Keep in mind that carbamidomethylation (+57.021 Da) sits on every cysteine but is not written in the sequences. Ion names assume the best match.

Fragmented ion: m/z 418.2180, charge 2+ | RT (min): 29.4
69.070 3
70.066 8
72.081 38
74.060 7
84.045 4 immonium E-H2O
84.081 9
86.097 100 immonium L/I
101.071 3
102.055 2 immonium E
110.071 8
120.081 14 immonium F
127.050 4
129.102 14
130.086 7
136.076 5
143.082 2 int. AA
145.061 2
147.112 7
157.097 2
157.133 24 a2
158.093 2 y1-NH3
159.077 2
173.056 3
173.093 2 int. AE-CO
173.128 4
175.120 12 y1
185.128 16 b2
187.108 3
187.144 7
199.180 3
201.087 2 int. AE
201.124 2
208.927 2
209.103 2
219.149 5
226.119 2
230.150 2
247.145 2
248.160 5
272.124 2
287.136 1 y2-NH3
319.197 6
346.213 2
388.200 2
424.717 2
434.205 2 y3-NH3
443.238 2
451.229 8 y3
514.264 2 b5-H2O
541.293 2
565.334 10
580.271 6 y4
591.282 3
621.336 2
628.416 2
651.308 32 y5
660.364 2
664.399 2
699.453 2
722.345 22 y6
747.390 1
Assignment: IAAEFER [very high, 99%]
Modifications: none; Elemental formula: C37H58N10O12; Calculated mass: 834.4236 Da; Precursor mass error: -2.5 ppm; Share of listed intensity explained: 56%; Bonds covered: 5 of 6; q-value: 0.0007; Protein match: Carboxylate--amine ligase (RAM_25045, A0A9R0NZG5); Protein positions: 278-284; Neutral mass: 834.421 Da
Likely interfering peptide: GDVFVATK/2 at m/z 418.73, with 147.112 y1 | 173.056 b2 | 248.160 y2 | 272.124 b3 | 319.197 y3 | 565.334 y5 | 664.399 y6

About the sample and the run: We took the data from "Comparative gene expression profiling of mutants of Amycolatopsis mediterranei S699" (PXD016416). The sample material stems from Amycolatopsis mediterranei S699. Sample conditions: material: cells. The peptides result from digestion with trypsin. For these measurements the instrument was Q Exactive.